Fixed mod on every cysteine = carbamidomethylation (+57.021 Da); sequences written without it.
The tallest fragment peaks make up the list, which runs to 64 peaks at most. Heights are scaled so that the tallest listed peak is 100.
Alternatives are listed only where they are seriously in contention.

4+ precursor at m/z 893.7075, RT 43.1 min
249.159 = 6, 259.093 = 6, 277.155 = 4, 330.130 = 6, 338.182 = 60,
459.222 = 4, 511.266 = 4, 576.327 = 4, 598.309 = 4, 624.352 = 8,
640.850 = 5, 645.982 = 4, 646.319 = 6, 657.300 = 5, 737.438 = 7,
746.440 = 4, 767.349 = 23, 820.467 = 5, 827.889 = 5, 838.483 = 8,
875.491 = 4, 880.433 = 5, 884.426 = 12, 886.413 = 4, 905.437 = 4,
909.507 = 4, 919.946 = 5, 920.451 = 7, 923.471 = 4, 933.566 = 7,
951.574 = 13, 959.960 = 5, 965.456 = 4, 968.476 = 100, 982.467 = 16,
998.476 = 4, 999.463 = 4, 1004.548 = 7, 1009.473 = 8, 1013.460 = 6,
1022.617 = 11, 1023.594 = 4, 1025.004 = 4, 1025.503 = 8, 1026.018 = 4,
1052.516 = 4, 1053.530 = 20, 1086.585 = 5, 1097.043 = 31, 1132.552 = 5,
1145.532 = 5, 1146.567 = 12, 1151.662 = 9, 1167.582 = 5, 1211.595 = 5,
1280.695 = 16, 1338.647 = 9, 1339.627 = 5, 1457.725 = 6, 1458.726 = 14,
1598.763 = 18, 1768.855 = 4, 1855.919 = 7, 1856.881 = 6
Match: IYPHIITIAEEVSGLPALCRPVEEGGLGFDYR [very likely, 90%]
PTMs: only the fixed ones | Calculated mass: 3570.8181 Da | Precursor mass error: -4.8 ppm | Matched intensity: 68% | Backbone bonds with an ion: 20 of 31 | Neutral mass: 3570.801 Da | Residues the ladder does not order: I1-Y2, P3-H4, A17-L18, C19-R20, P21-E23, G25-L27, G28-D30, Y31-R32
Matched peaks:
338.182 y2
657.300 y5
884.426 y8
1013.460 y9
1338.647 y12
827.889 y14++
919.946 y16++
968.476 y17++
645.982 y17+++
1025.004 y18++
1053.530 y19++
1097.043 y20++
1146.567 y21++
277.155 b2
511.266 b4
624.352 b5
737.438 b6
838.483 b7
951.574 b8
1022.617 b9
1151.662 b10
576.327 b10++
1280.695 b11
640.850 b11++
959.960 y17-NH3++
820.467 b7-H2O
933.566 b8-H2O
249.159 a2
259.093 int(EE)
330.130 int(AEE)
646.319 y17+++ isotope
920.451 y16++ isotope
1025.503 y18++ isotope

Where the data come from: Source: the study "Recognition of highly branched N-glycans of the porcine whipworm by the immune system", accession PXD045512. Taxonomy: Trichuris suis. Cleaved with trypsin. Instrument | Q Exactive.